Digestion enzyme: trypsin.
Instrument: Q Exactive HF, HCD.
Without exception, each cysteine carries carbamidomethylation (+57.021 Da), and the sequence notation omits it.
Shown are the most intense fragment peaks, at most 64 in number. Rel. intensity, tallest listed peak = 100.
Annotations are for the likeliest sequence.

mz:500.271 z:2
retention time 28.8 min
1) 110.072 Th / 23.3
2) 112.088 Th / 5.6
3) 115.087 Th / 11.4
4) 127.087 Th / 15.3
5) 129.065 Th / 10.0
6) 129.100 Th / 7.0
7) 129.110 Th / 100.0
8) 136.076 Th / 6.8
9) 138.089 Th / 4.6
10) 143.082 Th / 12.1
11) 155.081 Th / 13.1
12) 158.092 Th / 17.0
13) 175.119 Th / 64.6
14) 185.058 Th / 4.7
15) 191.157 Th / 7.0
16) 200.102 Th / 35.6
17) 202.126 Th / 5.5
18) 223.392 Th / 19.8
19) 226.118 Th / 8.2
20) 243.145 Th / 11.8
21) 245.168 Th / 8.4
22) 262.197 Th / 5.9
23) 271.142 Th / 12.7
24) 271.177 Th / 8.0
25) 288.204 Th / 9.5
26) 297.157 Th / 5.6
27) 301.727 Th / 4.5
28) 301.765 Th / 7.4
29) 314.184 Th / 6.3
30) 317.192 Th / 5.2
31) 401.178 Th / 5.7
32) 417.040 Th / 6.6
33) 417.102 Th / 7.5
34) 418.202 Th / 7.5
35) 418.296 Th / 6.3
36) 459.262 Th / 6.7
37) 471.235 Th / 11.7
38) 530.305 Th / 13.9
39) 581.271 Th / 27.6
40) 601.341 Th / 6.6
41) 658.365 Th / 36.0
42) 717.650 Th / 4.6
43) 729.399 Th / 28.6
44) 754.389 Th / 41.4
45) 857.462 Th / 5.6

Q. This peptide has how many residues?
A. Residues: 13.

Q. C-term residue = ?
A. R, arginine.

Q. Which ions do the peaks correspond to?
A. {"175.119": "y1", "317.192": "y3", "459.262": "y5", "530.305": "y6", "601.341": "y7", "658.365": "y8", "729.399": "y9", "857.462": "y11", "143.082": "b2", "200.102": "b3", "271.142": "b4", "754.389": "b11", "158.092": "y1-NH3", "115.087": "a2", "243.145": "a4", "129.065": "AG internal", "112.088": "Imm-R-NH3"}

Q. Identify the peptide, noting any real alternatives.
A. AAGAAGAAAAAAR
Confidence: 0.99

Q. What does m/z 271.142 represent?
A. The annotation at m/z 271.142 is b4, which stands for the first 4 residues (AAGA), charge 1+.

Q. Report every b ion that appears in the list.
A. b2, b3, b4 and b11.

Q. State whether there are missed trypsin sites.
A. Zero missed sites.